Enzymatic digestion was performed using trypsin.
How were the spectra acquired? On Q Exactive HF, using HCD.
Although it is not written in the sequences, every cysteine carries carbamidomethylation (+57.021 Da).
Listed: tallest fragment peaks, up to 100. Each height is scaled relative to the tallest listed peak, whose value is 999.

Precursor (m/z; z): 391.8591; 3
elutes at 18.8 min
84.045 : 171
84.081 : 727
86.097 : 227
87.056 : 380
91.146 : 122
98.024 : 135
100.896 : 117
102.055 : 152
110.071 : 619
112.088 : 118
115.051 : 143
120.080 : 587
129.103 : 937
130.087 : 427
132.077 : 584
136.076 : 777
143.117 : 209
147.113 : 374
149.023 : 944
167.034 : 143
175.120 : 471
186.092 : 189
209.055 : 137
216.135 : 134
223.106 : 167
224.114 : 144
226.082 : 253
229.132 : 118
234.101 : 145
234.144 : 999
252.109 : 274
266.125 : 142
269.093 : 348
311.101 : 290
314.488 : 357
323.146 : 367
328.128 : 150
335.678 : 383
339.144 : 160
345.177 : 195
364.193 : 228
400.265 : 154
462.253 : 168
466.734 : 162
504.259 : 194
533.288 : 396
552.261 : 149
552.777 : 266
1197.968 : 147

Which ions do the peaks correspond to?
Imm-E-H2O (84.045); Imm-K-NH3 (84.081); a1 (87.056); Imm-E (102.055); Imm-H (110.071); Imm-F (120.080); y1-H2O (129.103); y1-NH3 (130.087); y1 (147.113); y2-H2O (216.135); b2-NH3 (226.082); y2 (234.144); internal GGH (252.109); internal GHA (266.125); internal GGHA (323.146); y6^2+ (335.678); y3-H2O (345.177); y7^2+ (364.193); y4 (462.253); y5 (533.288)

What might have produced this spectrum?
NQFGGHAVESK (99%)